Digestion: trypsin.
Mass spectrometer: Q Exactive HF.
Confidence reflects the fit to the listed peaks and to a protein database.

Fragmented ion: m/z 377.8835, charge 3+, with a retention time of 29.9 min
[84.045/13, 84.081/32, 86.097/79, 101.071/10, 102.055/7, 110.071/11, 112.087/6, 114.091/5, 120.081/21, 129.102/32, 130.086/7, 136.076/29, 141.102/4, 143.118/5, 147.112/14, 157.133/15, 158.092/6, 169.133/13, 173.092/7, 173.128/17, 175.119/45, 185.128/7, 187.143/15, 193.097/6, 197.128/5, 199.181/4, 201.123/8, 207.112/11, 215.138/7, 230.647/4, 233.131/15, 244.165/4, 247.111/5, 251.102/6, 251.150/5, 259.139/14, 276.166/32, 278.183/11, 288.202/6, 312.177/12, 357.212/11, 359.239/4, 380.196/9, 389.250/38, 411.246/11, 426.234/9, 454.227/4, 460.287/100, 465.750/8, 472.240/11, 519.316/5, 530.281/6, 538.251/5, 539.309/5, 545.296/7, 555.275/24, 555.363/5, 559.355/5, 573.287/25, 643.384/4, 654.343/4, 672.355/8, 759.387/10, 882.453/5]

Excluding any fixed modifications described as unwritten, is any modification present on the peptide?
Modifications to report: none.

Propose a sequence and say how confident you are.
KLDDTVAITR (99%)

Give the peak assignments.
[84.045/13 ?, 84.081/32 imm K-NH3, 86.097/79 imm L/I, 101.071/10 ?, 102.055/7 ?, 110.071/11 ?, 112.087/6 imm R-NH3, 114.091/5 ?, 120.081/21 ?, 129.102/32 ?, 130.086/7 ?, 136.076/29 ?, 141.102/4 ?, 143.118/5 ?, 147.112/14 ?, 157.133/15 internal-AI-CO, 158.092/6 y1-NH3, 169.133/13 ?, 173.092/7 ?, 173.128/17 internal-TV-CO, 175.119/45 y1, 185.128/7 internal-AI, 187.143/15 internal-IT-CO, 193.097/6 ?, 197.128/5 internal-IT-H2O, 199.181/4 ?, 201.123/8 internal-TV, 207.112/11 ?, 215.138/7 internal-IT, 230.647/4 y4 2+, 233.131/15 ?, 244.165/4 ?, 247.111/5 ?, 251.102/6 ?, 251.150/5 ?, 259.139/14 y2-NH3, 276.166/32 y2, 278.183/11 ?, 288.202/6 ?, 312.177/12 ?, 357.212/11 b3, 359.239/4 ?, 380.196/9 ?, 389.250/38 y3, 411.246/11 ?, 426.234/9 ?, 454.227/4 b4-H2O, 460.287/100 y4, 465.750/8 ?, 472.240/11 b4, 519.316/5 ?, 530.281/6 ?, 538.251/5 ?, 539.309/5 ?, 545.296/7 a5, 555.275/24 b5-H2O, 555.363/5 ?, 559.355/5 y5, 573.287/25 b5, 643.384/4 ?, 654.343/4 b6-H2O, 672.355/8 b6, 759.387/10 ?, 882.453/5 ?]

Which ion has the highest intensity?
You are looking at y4 at m/z 460.287, which corresponds to the last 4 residues (AITR), charge 1+.

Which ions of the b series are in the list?
b3, b4, b5 and b6.

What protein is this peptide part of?
2-oxoglutarate dehydrogenase complex component E1 (A0A7M7QH31), residues 946 to 955; it is shared, with other genes numbering 5.